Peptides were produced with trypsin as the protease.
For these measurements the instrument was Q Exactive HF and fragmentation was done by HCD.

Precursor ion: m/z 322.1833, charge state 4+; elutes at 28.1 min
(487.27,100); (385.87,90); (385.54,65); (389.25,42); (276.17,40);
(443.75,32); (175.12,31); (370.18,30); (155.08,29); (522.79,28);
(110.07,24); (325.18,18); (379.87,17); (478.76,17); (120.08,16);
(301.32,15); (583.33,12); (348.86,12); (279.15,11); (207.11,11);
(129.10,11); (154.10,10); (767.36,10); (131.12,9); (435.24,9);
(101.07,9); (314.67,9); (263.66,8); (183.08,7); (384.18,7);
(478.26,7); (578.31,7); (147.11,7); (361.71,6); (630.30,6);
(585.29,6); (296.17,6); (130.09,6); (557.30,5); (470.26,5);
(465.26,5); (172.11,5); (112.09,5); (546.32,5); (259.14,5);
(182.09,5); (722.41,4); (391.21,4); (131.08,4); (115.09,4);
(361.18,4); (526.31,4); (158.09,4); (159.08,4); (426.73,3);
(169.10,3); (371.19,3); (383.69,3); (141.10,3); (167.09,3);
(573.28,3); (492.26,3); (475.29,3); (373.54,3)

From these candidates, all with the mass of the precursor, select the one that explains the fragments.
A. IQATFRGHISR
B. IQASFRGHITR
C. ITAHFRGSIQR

B, namely IQASFRGHITR.

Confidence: 0.99
Labelled peaks: 101.07 (imm. Q) | 110.07 (imm. H) | 112.09 (imm. R-NH3) | 120.08 (imm. F) | 131.08 (internal AS-CO) | 158.09 (y1-NH3+) | 159.08 (internal AS) | 175.12 (y1+) | 259.14 (y2-NH3+) | 263.66 (y4++) | 276.17 (y2+) | 296.17 (y7+++) | 325.18 (y8+++) | 348.86 (y9+++) | 361.71 (y6-NH3++) | 389.25 (y3+) | 391.21 (internal SFR) | 435.24 (y7-NH3++) | 443.75 (y7++) | 478.26 (y8-H2O++) | 478.76 (y8-NH3++) | 487.27 (y8++) | 522.79 (y9++) | 526.31 (y4+) | 578.31 (y10-NH3++) | 583.33 (y5+) | 722.41 (y6-NH3+)